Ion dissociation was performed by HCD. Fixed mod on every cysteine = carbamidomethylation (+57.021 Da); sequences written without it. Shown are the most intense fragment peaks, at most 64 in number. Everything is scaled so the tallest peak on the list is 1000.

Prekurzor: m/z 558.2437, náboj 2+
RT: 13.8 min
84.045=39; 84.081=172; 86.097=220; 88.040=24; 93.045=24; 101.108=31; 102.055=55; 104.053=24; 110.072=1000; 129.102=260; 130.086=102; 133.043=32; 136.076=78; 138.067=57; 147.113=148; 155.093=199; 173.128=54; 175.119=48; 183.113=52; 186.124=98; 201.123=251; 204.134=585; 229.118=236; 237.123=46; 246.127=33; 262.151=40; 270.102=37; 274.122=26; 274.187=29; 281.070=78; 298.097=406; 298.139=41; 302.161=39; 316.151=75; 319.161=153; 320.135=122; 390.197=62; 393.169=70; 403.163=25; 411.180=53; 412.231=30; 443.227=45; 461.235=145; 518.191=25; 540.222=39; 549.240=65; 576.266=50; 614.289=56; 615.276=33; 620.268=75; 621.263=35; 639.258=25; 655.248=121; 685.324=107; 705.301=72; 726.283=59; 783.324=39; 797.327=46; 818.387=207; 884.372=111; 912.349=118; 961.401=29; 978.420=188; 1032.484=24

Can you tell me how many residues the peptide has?
Its length is 10 residues.

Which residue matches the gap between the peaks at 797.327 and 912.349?
That is a gap of 115.022, so it matches aspartate (D) (residue mass 115.027).

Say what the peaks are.
| m/z | ion |
|---|---|
| 84.045 | imm(E-H2O) |
| 84.081 | imm(K-NH3) |
| 86.097 | imm(L/I) |
| 88.040 | imm(D) |
| 101.108 | imm(K) |
| 102.055 | imm(E) |
| 110.072 | imm(H) |
| 129.102 | y(1)-H2O |
| 130.086 | y(1)-NH3 |
| 133.043 | imm(C(cam)) |
| 147.113 | y(1) |
| 186.124 | y(2)-H2O |
| 204.134 | y(2) |
| 246.127 | int. CL-CO |
| 270.102 | a(2) |
| 274.122 | int. CL |
| 298.097 | b(2) |
| 319.161 | y(3) |
| 390.197 | y(4) |
| 393.169 | b(3)-H2O |
| 403.163 | int. CLE |
| 411.180 | b(3) |
| 443.227 | y(5)-H2O |
| 461.235 | y(5) |
| 518.191 | int. CLED |
| 540.222 | b(4) |
| 549.240 | prec-H2O++ |
| 576.266 | y(6) |
| 655.248 | b(5) |
| 705.301 | y(7) |
| 726.283 | b(6) |
| 797.327 | b(7) |
| 818.387 | y(8) |
| 912.349 | b(8) |
| 961.401 | y(9)-NH3 |
| 978.420 | y(9) |

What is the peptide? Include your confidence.
HCLEDAADGK, 99%

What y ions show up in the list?
y1, y2, y3, y4, y5, y6, y7, y8 and y9.

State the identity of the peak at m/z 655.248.
Peak at m/z 655.248, assigned b(5): the first 5 residues (HCLED), charge 1+.

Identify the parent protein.
Complement factor D (CFD, P00746), residues 66 to 75.